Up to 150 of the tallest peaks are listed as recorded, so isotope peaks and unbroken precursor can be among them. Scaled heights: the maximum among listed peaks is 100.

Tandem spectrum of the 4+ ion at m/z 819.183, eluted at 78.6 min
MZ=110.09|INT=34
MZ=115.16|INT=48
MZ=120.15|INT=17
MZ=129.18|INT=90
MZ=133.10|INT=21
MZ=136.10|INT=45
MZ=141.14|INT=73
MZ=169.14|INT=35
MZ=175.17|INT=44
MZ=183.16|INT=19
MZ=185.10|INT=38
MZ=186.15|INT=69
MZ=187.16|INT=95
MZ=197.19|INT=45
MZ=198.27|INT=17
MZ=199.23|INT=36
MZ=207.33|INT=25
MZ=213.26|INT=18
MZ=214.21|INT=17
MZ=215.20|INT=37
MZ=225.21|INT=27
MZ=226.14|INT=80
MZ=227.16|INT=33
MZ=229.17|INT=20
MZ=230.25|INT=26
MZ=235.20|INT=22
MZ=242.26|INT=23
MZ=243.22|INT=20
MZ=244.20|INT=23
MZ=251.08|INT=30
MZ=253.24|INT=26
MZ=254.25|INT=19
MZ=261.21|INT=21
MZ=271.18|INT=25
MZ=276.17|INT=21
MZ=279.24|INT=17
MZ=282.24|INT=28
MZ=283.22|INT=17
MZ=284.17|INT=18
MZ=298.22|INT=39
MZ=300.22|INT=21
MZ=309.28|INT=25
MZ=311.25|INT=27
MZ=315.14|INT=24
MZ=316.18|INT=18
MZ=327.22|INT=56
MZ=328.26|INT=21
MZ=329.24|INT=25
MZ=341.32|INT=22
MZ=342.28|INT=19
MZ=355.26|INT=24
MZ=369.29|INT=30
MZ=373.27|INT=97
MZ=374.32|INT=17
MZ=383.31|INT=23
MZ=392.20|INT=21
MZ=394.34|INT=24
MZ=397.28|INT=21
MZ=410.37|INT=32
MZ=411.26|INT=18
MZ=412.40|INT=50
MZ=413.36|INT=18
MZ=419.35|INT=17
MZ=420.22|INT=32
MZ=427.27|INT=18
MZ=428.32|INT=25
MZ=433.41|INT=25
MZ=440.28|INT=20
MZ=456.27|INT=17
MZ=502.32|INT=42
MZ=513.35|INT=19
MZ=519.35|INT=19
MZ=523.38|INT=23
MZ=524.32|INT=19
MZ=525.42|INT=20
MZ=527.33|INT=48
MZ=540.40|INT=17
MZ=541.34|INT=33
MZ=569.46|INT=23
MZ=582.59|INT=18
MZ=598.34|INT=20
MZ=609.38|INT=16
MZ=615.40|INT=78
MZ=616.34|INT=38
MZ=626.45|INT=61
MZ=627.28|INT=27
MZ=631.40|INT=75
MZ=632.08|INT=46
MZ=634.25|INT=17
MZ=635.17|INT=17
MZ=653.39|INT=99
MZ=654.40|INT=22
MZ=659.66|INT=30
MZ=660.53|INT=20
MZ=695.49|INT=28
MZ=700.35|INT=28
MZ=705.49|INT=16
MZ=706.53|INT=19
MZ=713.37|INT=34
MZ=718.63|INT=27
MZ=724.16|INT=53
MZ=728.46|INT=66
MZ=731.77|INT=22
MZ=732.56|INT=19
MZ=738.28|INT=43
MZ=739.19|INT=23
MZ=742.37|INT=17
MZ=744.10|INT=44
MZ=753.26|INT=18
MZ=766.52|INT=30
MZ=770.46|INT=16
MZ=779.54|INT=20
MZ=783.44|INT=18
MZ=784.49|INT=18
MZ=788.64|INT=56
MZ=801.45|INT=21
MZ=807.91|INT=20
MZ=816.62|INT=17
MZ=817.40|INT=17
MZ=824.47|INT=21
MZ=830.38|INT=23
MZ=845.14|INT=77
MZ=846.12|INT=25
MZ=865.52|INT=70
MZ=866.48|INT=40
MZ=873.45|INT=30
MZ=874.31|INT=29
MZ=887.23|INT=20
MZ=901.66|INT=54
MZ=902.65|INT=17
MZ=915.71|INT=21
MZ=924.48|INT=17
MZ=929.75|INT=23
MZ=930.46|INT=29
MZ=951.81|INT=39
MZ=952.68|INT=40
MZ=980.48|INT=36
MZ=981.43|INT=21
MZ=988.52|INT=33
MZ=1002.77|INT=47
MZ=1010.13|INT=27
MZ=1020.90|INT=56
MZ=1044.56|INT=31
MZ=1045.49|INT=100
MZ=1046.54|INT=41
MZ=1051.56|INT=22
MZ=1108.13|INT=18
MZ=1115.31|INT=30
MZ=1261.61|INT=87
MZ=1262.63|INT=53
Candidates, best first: {"K(+57.02)IIDVSGC(+57.02)DPQTTLLEGKPLADHLLEPTR": "65%", "(+57.02)-KIIDVSGC(+57.02)DPQTTLLEGKPLADHLLEPTR": "5%"}
Precursor neutral mass: 3272.703 Da
Fragment matches for the first candidate: 110.09 is immonium H, 175.17 is y1, 276.17 is y2, 282.24 is b2-NH3, 355.26 is y3-H2O, 373.27 is y3, 374.32 is y3+i, 394.34 is b3-H2O, 412.40 is b3, 413.36 is b3+i, 502.32 is y4, 523.38 is b9^2, 527.33 is b4, 609.38 is b5-NH3, 615.40 is y5, 616.34 is y5+i, 626.45 is b5, 627.28 is b5+i, 695.49 is y12^2 or b6-H2O, 713.37 is b6, 728.46 is y6, 744.10 is y20^3, 770.46 is b7, 788.64 is y14^2, 845.14 is y15^2, 865.52 is y7, 866.48 is y7+i, 901.66 is y16^2, 930.46 is b8, 980.48 is y8, 981.43 is y8+i, 1002.77 is y18^2, 1045.49 is b9, 1046.54 is b9+i, 1051.56 is y9, 1115.31 is y20^2, 1261.61 is y11, 1262.63 is y11+i

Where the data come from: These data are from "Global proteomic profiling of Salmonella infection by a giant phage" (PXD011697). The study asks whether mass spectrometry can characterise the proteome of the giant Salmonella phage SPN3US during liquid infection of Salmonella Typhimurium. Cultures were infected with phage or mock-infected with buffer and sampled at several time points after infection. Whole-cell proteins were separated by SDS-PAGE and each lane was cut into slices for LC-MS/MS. Protein digestion was performed with trypsin. The data come from Orbitrap Fusion Lumos. Expect fragment mass errors of up to 0.5 m/z.